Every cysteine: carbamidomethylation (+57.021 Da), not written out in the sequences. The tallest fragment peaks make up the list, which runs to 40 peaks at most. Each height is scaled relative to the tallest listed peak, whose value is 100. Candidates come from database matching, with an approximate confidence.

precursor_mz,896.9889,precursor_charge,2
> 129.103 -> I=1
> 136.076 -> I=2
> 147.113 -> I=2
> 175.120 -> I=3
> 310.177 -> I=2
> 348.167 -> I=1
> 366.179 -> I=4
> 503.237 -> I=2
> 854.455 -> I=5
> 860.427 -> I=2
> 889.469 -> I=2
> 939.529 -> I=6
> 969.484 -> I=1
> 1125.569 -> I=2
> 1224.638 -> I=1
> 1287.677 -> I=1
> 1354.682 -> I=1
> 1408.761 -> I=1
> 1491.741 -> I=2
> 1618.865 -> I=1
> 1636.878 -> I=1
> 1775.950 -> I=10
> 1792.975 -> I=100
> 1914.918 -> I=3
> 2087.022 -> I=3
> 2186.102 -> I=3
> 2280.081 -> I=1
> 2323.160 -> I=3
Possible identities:
#1 RVEALVGVDAYNFLAR, 90%
Error: +0.0 ppm | Backbone bonds with an ion: 8 of 15 | Protein match: Alanine--tRNA ligase (alaS2, A0ABY3ZA84) | Position in protein: 703-718 | Species: Streptomyces rimosus | Measured neutral mass: 1791.963 Da | Residues whose order the peaks leave open: V2-E3, A4-L5, G7-V8, A10-N12, F13-A15
Peak annotations:
> 129.103 -> I=1 "?"
> 136.076 -> I=2 "Y immonium"
> 147.113 -> I=2 "?"
> 175.120 -> I=3 "y1+"
> 310.177 -> I=2 "?"
> 348.167 -> I=1 "?"
> 366.179 -> I=4 "?"
> 503.237 -> I=2 "?"
> 854.455 -> I=5 "y7+"
> 860.427 -> I=2 "?"
> 889.469 -> I=2 "?"
> 939.529 -> I=6 "b9+"
> 969.484 -> I=1 "y8+"
> 1125.569 -> I=2 "y10+"
> 1224.638 -> I=1 "y11+"
> 1287.677 -> I=1 "b12+"
> 1354.682 -> I=1 "?"
> 1408.761 -> I=1 "y13+"
> 1491.741 -> I=2 "?"
> 1618.865 -> I=1 "b15+"
> 1636.878 -> I=1 "y15+"
> 1775.950 -> I=10 "?"
> 1792.975 -> I=100 "parent+"
> 1914.918 -> I=3 "?"
> 2087.022 -> I=3 "?"
> 2186.102 -> I=3 "?"
> 2280.081 -> I=1 "?"
> 2323.160 -> I=3 "?"

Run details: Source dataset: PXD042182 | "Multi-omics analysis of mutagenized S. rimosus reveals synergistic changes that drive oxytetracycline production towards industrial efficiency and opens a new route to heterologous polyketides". The specimen is from Streptomyces rimosus subsp. rimosus. Conditions of this sample: material: cells. Enzymatic digestion was performed using trypsin. Mass spectrometer used: Q Exactive HF. Processing: isotope clusters collapsed and converted to charge 1; other peaks left as measured.